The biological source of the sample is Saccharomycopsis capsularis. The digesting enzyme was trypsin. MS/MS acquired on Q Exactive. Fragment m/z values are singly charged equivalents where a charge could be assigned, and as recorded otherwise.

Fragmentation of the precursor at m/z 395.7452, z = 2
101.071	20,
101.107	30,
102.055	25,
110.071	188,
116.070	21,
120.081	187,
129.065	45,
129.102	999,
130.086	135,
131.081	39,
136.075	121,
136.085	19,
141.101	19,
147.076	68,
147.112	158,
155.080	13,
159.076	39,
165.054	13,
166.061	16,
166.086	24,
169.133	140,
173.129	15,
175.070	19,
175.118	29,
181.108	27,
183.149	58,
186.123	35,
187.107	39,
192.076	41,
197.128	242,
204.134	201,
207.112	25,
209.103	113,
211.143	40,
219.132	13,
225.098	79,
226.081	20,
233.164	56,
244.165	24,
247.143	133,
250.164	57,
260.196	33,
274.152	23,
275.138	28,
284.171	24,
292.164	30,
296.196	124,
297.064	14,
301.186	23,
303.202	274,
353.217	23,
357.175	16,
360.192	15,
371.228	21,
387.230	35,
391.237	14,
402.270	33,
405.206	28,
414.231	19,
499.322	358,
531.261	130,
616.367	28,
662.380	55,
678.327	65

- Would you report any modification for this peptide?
  No modifications to list.

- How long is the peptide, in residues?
  7 residues in total.

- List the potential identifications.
  KYPVVGK [high, 99%]

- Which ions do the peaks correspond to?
    101.107 a1
  129.102 y1-H2O
  130.086 y1-NH3
  136.075 immonium Y
  147.112 y1
  186.123 y2-H2O
  187.107 y2-NH3
  204.134 y2
  250.164 y5^2
  274.152 b2-H2O
  275.138 b2-NH3
  292.164 b2
  296.196 PVV internal
  303.202 y3
  353.217 PVVG internal
  360.192 YPV internal
  387.230 parent-NH3^2
  402.270 y4
  499.322 y5
  662.380 y6

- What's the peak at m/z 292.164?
  mz=292.164; ion=b2; description=the first 2 residues (KY), charge 1+